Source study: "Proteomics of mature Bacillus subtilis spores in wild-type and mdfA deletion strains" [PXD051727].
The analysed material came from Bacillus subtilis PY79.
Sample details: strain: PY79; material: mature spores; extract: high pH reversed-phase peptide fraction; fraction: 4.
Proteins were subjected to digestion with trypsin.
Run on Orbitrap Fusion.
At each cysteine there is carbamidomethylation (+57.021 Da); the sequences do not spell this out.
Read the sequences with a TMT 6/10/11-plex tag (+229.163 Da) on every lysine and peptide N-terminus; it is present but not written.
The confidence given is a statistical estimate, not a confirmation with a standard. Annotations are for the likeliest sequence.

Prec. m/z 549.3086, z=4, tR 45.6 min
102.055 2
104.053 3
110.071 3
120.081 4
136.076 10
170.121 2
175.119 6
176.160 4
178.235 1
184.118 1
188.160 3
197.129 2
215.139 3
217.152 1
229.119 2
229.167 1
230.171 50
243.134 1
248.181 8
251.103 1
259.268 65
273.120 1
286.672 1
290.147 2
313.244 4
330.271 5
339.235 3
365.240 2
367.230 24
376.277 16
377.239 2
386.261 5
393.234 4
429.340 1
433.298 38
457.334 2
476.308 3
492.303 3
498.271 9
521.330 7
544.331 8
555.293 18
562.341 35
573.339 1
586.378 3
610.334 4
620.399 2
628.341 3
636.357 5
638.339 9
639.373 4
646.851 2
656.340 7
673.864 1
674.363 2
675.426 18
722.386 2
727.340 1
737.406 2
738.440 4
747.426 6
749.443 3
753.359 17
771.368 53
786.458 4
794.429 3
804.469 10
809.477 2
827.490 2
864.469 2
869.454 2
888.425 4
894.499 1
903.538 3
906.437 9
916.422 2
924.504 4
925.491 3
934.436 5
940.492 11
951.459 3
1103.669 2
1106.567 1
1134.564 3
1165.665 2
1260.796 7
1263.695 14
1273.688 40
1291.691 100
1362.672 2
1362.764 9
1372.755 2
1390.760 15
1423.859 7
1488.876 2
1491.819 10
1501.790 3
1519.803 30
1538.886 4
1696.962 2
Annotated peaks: 102.06 = imm E, 104.05 = imm M, 110.07 = imm H, 136.08 = imm Y, 184.12 = b1^2, 215.14 = int EI-CO, 217.15 = y2^2, 229.12 = int VE, 230.17 = intact tag, 243.13 = int EI, 339.24 = a1, 367.23 = b1, 376.28 = y1, 429.34 = int KV-CO, 433.30 = y2, 457.33 = int KV, 498.27 = b2, 521.33 = int YK, 544.33 = y3-H2O, 555.29 = b3, 562.34 = y3, 586.38 = int KVE, 620.40 = int YKV, 636.36 = int DYK, 656.34 = b4, 675.43 = y4, 737.41 = int TDYK, 749.44 = int YKVE, 753.36 = b5-H2O, 771.37 = b5, 786.46 = y5-H2O, 804.47 = y5, 903.54 = y6, 906.44 = a6, 916.42 = b6-H2O, 934.44 = b6, 1260.80 = y7, 1263.70 = a7, 1273.69 = b7-H2O, 1291.69 = b7, 1362.76 = a8, 1372.76 = b8-H2O, 1390.76 = b8, 1423.86 = y8, 1501.79 = b9-H2O, 1519.80 = b9, 1538.89 = y9, 1696.96 = y11
Interpretation: HMGTDYKVEIEGK (very strong)
Modified residues: only the fixed ones
Protein: Chaperone protein DnaK (dnaK, P17820)
Taxon: Bacillus subtilis
Measured neutral mass: 2193.205 Da
Order not shown by the fragments: none